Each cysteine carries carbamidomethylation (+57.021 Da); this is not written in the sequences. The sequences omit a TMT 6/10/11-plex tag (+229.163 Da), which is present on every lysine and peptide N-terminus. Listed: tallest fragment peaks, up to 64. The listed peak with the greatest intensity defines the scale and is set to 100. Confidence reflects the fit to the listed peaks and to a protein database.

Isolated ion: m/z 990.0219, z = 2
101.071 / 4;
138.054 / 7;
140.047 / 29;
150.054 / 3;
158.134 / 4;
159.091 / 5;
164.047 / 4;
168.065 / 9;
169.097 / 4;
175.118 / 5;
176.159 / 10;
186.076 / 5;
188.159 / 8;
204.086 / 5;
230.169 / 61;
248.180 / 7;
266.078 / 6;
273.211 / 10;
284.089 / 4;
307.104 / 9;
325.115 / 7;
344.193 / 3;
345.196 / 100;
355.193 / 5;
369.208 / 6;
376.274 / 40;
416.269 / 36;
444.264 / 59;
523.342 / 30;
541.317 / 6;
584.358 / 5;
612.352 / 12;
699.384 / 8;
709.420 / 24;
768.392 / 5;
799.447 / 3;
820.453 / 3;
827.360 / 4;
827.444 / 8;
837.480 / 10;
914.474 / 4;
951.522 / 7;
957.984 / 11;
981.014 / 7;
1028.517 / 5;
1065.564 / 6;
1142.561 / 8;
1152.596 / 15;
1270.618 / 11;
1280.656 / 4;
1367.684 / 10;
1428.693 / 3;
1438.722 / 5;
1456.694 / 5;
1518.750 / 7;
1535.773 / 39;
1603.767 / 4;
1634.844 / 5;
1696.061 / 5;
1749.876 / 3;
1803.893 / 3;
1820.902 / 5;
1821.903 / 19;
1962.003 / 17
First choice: DVPASQSNNQWFK, almost certain, 99%
Modified residues: only the fixed ones; Theoretical neutral mass: 1978.0314 Da; Mass error: -1.1 ppm; Species: Nematostella vectensis; Neutral mass: 1978.029 Da; Cleavage: one end was not made by the enzyme; Stretches of unproven order: none
Explained peaks:
y1 376.274
y2 523.342
y3 709.420
y4 837.480
y5 951.522
y6 1065.564
y7 1152.596
y8 1280.656
y9 1367.684
y10 1438.722
y11 1535.773
y11(2+) 768.392
y12 1634.844
b1 345.196
b2 444.264
b3 541.317
b4 612.352
b5 699.384
b6 827.444
b7 914.474
b8 1028.517
b9 1142.561
b10 1270.618
b11 1456.694
b12 1603.767
y4-17 820.453
y11-17 1518.750
a2 416.269
a4 584.358
a6 799.447
a11 1428.693
precursor-18(2+) 981.014
internal-PA 169.097
immonium Q 101.071
immonium W 159.091
cleaved tag 230.169

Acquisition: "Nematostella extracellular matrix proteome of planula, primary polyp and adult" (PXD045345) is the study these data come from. In terms of species, the sample is from Nematostella vectensis. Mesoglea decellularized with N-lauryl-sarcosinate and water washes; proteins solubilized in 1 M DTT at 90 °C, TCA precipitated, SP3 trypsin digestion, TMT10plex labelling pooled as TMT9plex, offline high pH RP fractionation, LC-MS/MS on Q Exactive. The sample: material: decellularized mesoglea (extracellular matrix). The enzyme used for digestion was trypsin. What were the spectra measured on? Q Exactive.